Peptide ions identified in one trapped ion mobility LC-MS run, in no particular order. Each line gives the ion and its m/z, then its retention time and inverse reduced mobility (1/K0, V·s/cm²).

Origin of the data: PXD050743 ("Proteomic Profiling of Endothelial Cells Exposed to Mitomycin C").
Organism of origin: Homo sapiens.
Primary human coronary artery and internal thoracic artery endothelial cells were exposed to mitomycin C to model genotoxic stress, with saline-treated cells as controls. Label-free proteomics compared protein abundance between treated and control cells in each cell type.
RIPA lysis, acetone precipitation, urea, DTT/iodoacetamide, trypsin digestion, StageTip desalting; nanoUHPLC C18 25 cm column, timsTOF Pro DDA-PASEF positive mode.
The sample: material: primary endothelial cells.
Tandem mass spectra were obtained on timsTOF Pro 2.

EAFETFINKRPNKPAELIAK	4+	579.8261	30.3	0.879
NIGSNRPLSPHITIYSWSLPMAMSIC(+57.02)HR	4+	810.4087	53.6	1.063
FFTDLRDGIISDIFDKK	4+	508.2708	56.6	0.819
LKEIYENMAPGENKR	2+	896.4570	15.1	1.111
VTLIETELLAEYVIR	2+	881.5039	61.4	1.198
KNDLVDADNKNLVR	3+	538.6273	14.0	0.849
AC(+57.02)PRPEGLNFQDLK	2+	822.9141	27.5	1.054
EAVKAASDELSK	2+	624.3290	9.2	0.939
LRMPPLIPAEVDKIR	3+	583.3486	43.1	0.905
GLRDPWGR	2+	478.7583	16.6	0.821
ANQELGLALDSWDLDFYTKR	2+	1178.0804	57.1	1.342
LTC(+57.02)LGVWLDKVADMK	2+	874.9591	55.8	1.160
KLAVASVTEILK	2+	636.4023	38.1	0.982
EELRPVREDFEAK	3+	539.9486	15.5	0.829
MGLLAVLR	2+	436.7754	46.6	0.782
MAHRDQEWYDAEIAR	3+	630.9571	19.8	0.856
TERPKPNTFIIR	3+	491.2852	16.5	0.834
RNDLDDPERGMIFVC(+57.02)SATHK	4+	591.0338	28.8	0.855
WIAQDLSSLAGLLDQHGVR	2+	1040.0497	60.4	1.294
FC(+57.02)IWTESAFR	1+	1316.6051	46.6	1.552
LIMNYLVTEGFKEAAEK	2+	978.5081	50.3	1.226
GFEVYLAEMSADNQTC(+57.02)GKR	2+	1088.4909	40.3	1.272
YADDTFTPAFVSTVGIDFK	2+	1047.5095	58.3	1.199
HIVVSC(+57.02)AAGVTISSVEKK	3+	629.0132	23.1	0.944
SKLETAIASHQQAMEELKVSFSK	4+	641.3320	35.0	0.910
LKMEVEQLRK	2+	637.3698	14.7	0.947
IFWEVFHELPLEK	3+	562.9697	58.1	0.893
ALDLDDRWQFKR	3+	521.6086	28.8	0.791
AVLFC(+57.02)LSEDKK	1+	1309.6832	27.0	1.553
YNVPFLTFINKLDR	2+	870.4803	59.9	1.108
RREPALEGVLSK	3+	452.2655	16.5	0.751
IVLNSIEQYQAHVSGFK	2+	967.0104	38.1	1.207
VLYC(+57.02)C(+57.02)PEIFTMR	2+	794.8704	45.9	1.039
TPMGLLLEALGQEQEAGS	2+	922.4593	62.4	1.112
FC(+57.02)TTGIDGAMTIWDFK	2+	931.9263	57.5	1.109
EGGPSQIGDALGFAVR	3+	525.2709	45.0	0.794
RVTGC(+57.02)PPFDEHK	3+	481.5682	9.8	0.776
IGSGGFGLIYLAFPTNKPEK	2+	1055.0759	57.3	1.295
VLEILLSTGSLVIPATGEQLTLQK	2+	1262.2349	61.6	1.502
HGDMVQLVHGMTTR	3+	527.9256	23.4	0.824
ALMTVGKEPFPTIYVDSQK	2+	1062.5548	45.1	1.243
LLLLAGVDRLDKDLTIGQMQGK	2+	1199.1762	54.2	1.363
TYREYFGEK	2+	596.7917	12.6	0.910
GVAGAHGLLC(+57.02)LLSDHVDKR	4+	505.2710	37.7	0.778
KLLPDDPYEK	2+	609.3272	20.4	0.926
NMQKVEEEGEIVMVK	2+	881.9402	25.4	1.128
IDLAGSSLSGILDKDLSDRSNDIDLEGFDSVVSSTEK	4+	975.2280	58.6	1.149